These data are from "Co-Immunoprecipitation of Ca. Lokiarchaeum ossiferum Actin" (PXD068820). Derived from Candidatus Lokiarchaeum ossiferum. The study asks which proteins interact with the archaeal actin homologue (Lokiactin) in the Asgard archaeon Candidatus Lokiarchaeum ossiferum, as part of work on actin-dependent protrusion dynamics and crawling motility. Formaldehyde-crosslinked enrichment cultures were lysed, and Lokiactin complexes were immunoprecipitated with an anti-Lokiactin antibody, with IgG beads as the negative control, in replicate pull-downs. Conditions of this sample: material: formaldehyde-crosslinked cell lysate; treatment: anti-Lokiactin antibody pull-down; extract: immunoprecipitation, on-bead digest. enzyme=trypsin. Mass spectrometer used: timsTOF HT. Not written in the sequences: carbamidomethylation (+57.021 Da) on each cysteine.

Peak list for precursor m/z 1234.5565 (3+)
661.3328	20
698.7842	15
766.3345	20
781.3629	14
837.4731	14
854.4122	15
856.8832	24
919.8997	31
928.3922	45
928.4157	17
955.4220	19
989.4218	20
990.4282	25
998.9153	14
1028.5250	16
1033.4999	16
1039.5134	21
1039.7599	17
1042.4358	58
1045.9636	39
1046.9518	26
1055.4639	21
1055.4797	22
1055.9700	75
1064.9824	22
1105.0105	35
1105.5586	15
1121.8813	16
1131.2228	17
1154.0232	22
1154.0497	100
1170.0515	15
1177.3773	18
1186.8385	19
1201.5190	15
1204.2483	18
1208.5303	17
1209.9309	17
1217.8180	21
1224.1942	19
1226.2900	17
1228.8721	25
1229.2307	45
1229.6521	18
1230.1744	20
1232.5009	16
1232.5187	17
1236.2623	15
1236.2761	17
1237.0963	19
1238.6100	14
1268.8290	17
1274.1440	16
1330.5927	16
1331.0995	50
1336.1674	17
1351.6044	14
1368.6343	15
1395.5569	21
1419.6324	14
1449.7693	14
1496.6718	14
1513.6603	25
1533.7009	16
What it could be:
- MYFLTAHHCGMGTASTAASIVVYW(kyn)NYQNSTCR - 40%
- none of these - 60%
Measured neutral mass: 3700.648 Da
What each peak is: y7 at 928.3922 | b19-H2O++ at 989.4218 | y8 at 1042.4358 | b20-H2O++ at 1045.9636 | b22++ at 1154.0497 | precursor-NH3+++ at 1228.8721 | y9 at 1232.5187 | b24++ at 1330.5927 | y10 at 1395.5569 | y25++ at 1419.6324